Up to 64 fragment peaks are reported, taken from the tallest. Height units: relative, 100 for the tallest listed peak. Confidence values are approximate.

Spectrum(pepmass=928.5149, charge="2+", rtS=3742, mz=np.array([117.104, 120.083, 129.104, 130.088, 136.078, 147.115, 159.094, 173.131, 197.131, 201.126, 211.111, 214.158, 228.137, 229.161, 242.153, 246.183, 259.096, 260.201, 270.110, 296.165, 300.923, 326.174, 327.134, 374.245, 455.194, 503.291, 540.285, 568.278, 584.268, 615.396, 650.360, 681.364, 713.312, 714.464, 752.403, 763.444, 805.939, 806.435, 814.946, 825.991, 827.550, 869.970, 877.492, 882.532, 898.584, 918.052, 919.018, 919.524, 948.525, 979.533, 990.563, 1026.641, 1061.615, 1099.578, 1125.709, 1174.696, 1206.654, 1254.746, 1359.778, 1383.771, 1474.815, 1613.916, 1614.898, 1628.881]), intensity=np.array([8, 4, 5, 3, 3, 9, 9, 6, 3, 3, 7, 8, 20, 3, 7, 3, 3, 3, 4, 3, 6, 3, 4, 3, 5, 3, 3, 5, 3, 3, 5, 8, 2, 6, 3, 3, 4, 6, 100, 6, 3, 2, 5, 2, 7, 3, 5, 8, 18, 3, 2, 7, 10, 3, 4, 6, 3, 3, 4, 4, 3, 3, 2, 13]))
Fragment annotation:
y1 +K 147.115
y2 +V 246.183
y3 +Q 374.245
y4 +E 503.291
y5 +F 650.360
y6 +L 763.444
y7 +N 877.492
y8 +A 948.525
y9 +I 1061.615
y10 +L 1174.696
y12 +GQ 1359.778
y13 +N(deam) 1474.815
y15 +PG 1628.881
y15^2 814.946
b2 +VQ 228.137
b10 979.533
b12 +NL 1206.654
y1-H2O 129.104
y1-NH3 130.088
y2-NH3 229.161
y15-H2O^2 805.939
y15-NH3^2 806.435
y16-H2O^2 869.970
b2-NH3 211.111
internal-QL-CO 214.158
internal-QL 242.153
internal-PGN(deam) 270.110
internal-PGN(deam)G 327.134
internal-PGN(deam)GQ 455.194
internal-PGN(deam)GQL 568.278
immonium F 120.083
Call: VQPGN(deam)GQLIANLFEQVK
Match probability: 98%
Mods: deamidation on N5
Precursor error: +16.8 ppm
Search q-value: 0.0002
Neutral mass: 1855.015 Da

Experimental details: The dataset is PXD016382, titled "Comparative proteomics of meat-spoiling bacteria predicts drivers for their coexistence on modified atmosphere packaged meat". The sample: material: bacterial cells; medium: meat simulation medium; time: exponential growth phase. The enzyme used for digestion was trypsin. Instrument: Q Exactive HF-X, HCD.